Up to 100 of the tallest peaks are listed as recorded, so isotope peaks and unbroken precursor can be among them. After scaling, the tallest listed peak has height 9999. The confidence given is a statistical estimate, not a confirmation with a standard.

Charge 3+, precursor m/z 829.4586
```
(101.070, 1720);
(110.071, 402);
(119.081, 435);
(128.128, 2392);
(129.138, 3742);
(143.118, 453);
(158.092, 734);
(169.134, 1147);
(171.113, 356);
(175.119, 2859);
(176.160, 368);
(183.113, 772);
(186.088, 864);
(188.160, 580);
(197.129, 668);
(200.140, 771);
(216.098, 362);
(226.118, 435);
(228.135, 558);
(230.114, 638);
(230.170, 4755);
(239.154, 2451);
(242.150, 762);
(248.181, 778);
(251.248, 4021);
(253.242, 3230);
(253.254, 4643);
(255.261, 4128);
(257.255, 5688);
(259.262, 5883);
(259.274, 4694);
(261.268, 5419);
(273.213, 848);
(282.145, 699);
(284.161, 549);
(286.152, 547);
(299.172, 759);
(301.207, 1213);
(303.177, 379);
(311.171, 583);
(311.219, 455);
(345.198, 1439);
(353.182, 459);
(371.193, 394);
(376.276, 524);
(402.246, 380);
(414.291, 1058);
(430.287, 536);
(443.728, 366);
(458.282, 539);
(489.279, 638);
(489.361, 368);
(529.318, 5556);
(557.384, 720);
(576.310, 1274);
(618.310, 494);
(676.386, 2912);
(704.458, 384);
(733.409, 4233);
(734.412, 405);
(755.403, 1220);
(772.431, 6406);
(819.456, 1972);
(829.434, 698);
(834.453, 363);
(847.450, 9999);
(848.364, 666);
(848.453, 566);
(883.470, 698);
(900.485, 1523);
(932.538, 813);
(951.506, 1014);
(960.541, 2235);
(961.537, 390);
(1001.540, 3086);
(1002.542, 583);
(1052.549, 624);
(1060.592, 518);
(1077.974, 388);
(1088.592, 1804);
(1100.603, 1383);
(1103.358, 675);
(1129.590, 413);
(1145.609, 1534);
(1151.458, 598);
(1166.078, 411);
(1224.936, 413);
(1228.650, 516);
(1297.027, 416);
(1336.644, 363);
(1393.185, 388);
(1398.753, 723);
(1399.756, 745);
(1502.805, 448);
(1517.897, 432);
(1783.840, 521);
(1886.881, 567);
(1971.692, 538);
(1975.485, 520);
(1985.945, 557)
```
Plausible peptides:
* [TMT6plex]-ALDFGNLQGLQVTQPVSSVQR [very high]
Monoisotopic mass: 2485.3492 Da
Precursor error: +1.9 ppm
Matched intensity: 50%
Backbone bonds with an ion: 18 of 20
Source protein: Small ribosomal subunit protein eS17 (MGAL_10B054150, A0A8B6CSI5)
Position in protein: 109-129
Residues the ladder does not order: L10-Q11, P15-V16
Identified fragments:
175.119	y1
303.177	y2
402.246	y3
489.279	y4
576.310	y5
772.431	y7
900.485	y8
1001.540	y9
1100.603	y10
301.207	b1
414.291	b2
529.318	b3
676.386	b4
733.409	b5
847.450	b6
960.541	b7
1088.592	b8
1145.609	b9
158.092	y1-NH3
286.152	y2-NH3
755.403	y7-NH3
883.470	y8-NH3
273.213	a1
819.456	a6
932.538	a7
1060.592	a8
284.161	internal PVS
299.172	internal LQG
371.193	internal PVSS
101.070	imm(Q)
230.170	whole tag
128.128	reporter
129.138	reporter
734.412	b5 M+1
848.453	b6 M+1
961.537	b7 M+1
1002.542	y9 M+1

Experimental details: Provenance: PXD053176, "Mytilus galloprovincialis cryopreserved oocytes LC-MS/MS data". organism=Mytilus galloprovincialis. Recorded for this sample: material: oocytes; multiplexed conditions: seawater control, DMSO 1.5 M, ethylene glycol 1.5 M, each cryoprotectant with flash freezing or monitored slow freezing; fraction: 6. The enzyme used for digestion was trypsin. Instrument | LTQ Orbitrap Elite.